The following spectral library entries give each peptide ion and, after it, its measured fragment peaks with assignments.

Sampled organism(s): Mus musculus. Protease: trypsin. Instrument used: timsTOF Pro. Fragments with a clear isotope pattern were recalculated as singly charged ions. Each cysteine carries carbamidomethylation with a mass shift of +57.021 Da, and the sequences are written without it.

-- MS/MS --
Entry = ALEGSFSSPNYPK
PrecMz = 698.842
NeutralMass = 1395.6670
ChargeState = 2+
244.163  106 "y2"
274.101  35 "int(EGS)"
314.169  41 "b3"
328.147  44
345.138  34
347.167  45
357.153  45
371.189  46 "b4"
375.164  178 "int(PNY)"
393.175  33
403.159  68
407.227  132 "y3"
430.226  54 "a5"
440.212  46 "b5-18"
458.223  70 "b5"
462.195  82 "int(SPNY)"
472.180  44
490.190  54
521.268  49 "y4"
531.218  37
532.237  76
542.256  33 "y10^2"
549.229  117
559.212  47
559.285  34
560.274  47
577.296  34
587.278  58 "b6-18"
601.295  118 "y5-17"
618.322  781 "y5"
668.308  62
674.314  35 "b7-18"
678.281  54
688.335  42 "y6-17"
705.355  570 "y6"
743.341  54
756.362  45
761.346  45 "b8-18"
765.318  35
774.376  36 "y7-18"
775.368  65 "y7-17"
783.331  40
788.317  37
792.387  999 "y7"
812.353  33
822.342  31
840.351  91
921.445  36 "y8-18"
933.368  35
939.457  646 "y8"
951.385  80
969.395  88
1008.476  119 "y9-18"
1026.489  390 "y9"
1065.495  115 "y10-18"
1083.510  949 "y10"
1153.520  32 "b11"
1176.527  77
1194.541  216 "y11-18"
1212.553  637 "y11"
1290.615  30
1325.639  45 "y12"
1378.661  83
1396.668  36 "prec"
Probability: 0.99

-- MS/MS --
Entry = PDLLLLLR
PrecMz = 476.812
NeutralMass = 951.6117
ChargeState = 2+
270.194  82 "y2-18"
326.172  125 "b3"
342.202  187 "int(DLL)"
364.723  90
393.246  86
394.249  105
401.286  160 "y3"
425.343  158
440.264  74
486.289  54
497.356  69
514.368  365 "y4"
515.389  66
516.378  35
523.338  27
552.346  64 "b5"
620.339  55
627.450  619 "y5"
649.394  64
724.512  33
730.417  114
740.540  853 "y6"
855.570  999 "y7"
Probability: 0.99

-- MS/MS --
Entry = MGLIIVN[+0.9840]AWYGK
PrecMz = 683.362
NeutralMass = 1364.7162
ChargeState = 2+
270.121  96
274.151  81
298.118  101
302.150  161 "b3"
304.136  147
340.180  76
351.148  80
354.199  144
367.192  122 "y3"
393.196  117
415.236  145 "b4"
428.375  81
483.302  76
487.737  89
498.265  116
504.277  114
516.146  79
546.573  75
551.295  75
553.272  331 "y4"
562.308  148
567.308  139
582.363  218
606.784  101
624.310  232 "y5"
628.361  86
639.294  138
660.287  85
661.373  96
662.310  92
670.386  88
674.833  276
685.360  85
685.896  79
704.711  107
734.375  78
739.336  253 "y6"
740.342  276
748.378  128
757.353  158
759.395  88
792.372  103
795.430  328 "b8-18"
808.440  109
838.408  999 "y7"
843.457  155
846.164  86
863.421  334
874.514  83
908.517  147
951.485  509 "y8"
952.510  185
953.485  85
976.497  311
1033.541  85
1038.522  105
1064.574  249 "y9"
1073.549  380
1118.559  111
1230.530  115
1237.653  92
1365.718  357 "prec"
1367.642  440
1367.770  384
Probability: 0.99

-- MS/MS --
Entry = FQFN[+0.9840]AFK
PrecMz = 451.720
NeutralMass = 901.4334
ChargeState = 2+
227.100  52
263.097  68
264.107  98
276.130  109 "b2"
276.164  67
294.178  539 "y2"
306.142  144
321.162  71
323.148  100
334.133  97
337.152  98
345.133  92
365.216  507 "y3"
373.168  128
378.140  155
378.186  91 "y6^2"
396.149  163
417.175  188
433.210  101
434.249  93
445.173  411
463.208  130 "y4-17"
464.224  115
465.202  151
480.242  999 "y4"
488.222  70
493.201  150
532.284  78
544.250  62
558.321  60
560.275  125
564.256  99
576.244  87
586.249  63
601.308  70
605.339  66
610.286  99 "y5-17"
611.265  88
627.312  982 "y5"
632.322  105
644.310  117
644.382  59
691.301  57
692.314  103
720.336  64
729.368  52
737.354  281
738.346  697 "y6-17"
747.389  53
755.374  65 "y6"
772.393  172
775.381  82
790.379  82
792.425  62
805.418  67
808.378  52
813.420  60
831.397  55
856.349  57
863.394  92
962.508  50
1019.471  109
1027.472  65
1028.514  53
Probability: 0.99